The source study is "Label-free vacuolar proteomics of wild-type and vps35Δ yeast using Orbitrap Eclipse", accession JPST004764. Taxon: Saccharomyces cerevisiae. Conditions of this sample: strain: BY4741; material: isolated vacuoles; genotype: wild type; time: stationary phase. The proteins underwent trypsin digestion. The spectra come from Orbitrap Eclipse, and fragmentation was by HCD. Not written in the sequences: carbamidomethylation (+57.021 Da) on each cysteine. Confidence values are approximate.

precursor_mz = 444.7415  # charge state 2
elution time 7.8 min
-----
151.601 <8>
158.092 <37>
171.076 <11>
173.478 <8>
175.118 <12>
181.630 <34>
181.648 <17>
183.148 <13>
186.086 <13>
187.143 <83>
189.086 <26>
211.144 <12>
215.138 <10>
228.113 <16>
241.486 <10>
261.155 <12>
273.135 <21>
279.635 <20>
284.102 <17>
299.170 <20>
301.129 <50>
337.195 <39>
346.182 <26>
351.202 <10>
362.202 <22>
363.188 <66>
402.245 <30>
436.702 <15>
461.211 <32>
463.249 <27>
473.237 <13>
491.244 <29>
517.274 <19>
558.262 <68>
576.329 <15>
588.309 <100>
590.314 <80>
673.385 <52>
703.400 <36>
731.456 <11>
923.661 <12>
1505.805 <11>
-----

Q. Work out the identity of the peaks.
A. 261.155 y2 +NK, 362.202 y3 +T, 491.244 y4 +E, 590.314 y5 +V, 703.400 y6 +I, 186.086 b2 +NA, 299.170 b3 +I, 473.237 y4-H2O, 158.092 a2

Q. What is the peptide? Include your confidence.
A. NAIVETNK (confidence 0.99)

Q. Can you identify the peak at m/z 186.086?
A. m/z 186.086 represents b2, namely the first 2 residues (NA), charge 1+.